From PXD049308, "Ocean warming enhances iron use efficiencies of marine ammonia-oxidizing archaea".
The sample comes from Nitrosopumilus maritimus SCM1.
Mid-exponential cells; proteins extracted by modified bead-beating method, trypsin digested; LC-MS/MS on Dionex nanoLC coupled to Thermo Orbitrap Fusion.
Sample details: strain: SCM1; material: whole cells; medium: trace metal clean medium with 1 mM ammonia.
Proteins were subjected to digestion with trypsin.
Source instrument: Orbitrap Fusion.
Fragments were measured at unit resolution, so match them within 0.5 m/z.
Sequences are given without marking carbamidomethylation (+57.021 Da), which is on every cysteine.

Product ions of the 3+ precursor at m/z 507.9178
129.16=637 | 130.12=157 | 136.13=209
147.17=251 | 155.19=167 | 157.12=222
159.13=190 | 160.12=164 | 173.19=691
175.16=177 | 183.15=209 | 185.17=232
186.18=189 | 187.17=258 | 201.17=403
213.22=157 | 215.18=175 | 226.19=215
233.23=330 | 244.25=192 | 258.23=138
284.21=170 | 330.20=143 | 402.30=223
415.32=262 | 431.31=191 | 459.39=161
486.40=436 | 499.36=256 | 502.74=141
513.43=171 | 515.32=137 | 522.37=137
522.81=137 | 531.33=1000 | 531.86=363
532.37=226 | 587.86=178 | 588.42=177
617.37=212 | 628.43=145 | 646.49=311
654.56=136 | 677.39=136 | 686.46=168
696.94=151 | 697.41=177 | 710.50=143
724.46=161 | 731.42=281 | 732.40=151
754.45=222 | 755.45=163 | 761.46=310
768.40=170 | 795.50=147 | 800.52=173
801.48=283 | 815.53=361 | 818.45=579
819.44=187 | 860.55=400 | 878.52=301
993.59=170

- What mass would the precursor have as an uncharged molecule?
  Neutral mass: 1520.732 Da; formula: (m/z − 1.00728) × 3.

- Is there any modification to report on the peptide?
  Yes. What should be reported: oxidation on M12.

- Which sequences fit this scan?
  EAFLGSVSNSVM[Oxidation]HK
Match confidence: very strong, 99%

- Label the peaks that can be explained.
  531.33 y_10²⁺ | 173.19 a_2 | 129.16 y_1-H2O | 818.45 y_7 | 201.17 b_2 | 731.42 y_6 | 147.17 y_1 | 617.37 y_5 | 183.15 b_2-H2O | 431.31 y_3 | 819.44 y_7 M+1 | 587.86 y_11²⁺ | 284.21 y_2 | 459.39 y_8²⁺ | 696.94 y_13²⁺ | 732.40 y_6 M+1 | 502.74 y_9²⁺

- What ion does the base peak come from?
  The ion y_10²⁺ accounts for m/z 531.33: the last 10 residues (GSVSNSVMHK), charge 2+.

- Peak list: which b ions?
  b2.

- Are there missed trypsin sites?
  Zero missed sites.